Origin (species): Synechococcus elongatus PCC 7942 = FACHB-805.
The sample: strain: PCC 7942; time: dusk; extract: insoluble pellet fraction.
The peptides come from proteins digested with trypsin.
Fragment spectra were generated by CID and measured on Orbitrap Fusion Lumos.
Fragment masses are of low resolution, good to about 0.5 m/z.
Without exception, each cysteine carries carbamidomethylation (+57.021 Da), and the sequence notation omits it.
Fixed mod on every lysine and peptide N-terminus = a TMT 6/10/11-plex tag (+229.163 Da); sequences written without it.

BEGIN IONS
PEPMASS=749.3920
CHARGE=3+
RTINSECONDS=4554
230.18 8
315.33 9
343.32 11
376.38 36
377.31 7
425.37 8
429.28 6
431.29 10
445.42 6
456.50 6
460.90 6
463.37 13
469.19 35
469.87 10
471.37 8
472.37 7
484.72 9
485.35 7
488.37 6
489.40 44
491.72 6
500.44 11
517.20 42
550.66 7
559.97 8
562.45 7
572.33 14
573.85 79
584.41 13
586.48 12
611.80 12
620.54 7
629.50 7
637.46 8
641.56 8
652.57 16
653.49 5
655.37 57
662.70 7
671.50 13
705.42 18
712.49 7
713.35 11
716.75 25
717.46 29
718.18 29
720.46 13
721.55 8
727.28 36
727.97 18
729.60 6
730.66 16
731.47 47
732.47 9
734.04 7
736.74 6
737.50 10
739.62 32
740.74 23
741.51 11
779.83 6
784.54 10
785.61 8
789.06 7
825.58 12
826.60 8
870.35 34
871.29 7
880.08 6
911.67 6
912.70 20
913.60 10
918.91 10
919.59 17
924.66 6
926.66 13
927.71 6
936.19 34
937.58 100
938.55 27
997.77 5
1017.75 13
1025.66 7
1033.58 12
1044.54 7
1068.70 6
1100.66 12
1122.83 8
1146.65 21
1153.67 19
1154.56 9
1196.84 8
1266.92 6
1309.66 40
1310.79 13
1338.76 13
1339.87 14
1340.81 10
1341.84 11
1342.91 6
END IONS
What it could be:
* GGPGMQEM(ox)LYPTSYLK - 60%
* GGPGM(ox)QEMLYPTSYLK - 35%
Protein match: Dihydroxy-acid dehydratase (ilvD, Q31QL1)
Marked peaks (first sequence):
376.38 → y1
377.31 → y1 iso1
471.37 → y2-18
489.40 → y2
517.20 → b8^2
573.85 → b9^2
629.50 → b5
652.57 → y3
653.49 → y3 iso1
655.37 → b10^2
739.62 → y4
789.06 → b13-18^2
870.35 → b14-18^2
919.59 → y6-18
936.19 → b15^2
937.58 → y6
938.55 → y6 iso1
1033.58 → b8
1100.66 → y7
1146.65 → b9
1309.66 → b10
1310.79 → b10 iso1